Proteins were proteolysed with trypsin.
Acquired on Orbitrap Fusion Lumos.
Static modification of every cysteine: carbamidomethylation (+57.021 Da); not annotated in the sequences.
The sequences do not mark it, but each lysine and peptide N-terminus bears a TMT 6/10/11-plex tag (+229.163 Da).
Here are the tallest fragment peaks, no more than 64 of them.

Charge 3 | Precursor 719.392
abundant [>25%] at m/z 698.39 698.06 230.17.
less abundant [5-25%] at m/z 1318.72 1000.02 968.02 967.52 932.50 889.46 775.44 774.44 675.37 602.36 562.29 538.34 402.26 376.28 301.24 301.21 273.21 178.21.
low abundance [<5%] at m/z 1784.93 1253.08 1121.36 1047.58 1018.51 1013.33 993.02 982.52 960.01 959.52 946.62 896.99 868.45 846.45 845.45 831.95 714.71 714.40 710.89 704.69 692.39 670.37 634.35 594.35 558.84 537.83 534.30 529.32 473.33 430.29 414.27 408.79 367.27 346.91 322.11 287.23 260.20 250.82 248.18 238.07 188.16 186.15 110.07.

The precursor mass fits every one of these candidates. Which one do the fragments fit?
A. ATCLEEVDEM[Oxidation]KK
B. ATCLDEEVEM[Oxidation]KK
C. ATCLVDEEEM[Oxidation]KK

(C)
Totals of matched b and y ions: 6 for A, 6 for B and 10 for C.

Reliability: high
Peak labels:
230.17 intact tag
273.21 a1
301.21 b1
367.27 y2++
376.28 y1
402.26 b2
534.30 a3
562.29 b3
602.36 y6-CH4SO++
634.35 y6++
675.37 b4
698.06 parent-CH4SO+++
774.44 b5
889.46 b6
1018.51 b7
1318.72 y7-CH4SO